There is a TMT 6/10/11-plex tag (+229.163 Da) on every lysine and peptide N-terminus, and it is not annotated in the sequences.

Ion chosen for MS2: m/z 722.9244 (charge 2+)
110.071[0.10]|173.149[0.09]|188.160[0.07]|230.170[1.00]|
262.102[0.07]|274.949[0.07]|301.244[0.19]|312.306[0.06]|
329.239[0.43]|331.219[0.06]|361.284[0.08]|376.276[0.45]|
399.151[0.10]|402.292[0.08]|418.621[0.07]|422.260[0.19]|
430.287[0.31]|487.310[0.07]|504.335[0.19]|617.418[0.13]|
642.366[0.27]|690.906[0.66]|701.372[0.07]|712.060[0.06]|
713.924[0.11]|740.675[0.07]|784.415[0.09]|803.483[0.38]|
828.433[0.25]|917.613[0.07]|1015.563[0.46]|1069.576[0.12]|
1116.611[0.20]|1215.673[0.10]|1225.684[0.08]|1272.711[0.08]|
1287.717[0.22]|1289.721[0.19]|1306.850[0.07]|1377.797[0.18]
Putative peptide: VTPN[+0.9840]GEIQK [confident]
Molecular formula: C58[13C]8H111N13[15N]2O20
Monoisotopic mass: 1443.8339 Da
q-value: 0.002
Fragment assignments: y1 (376.28), y2 (504.34), y3 (617.42), y5 (803.48), y7 (1015.56), y8 (1116.61), b1 (329.24), b2 (430.29), b4 (642.37), b6 (828.43), b8 (1069.58), y2-17 (487.31), a1 (301.24), a2 (402.29), parent-18(2+) (713.92), internal PN[+0.9840]GE (399.15), intact tag (230.17)

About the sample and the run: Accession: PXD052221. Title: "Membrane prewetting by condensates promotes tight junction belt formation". The sample material stems from Canis lupus familiaris. Sample details: strain: MDCK-II. Digestion enzyme: trypsin. The peptides were measured on Orbitrap Fusion Lumos.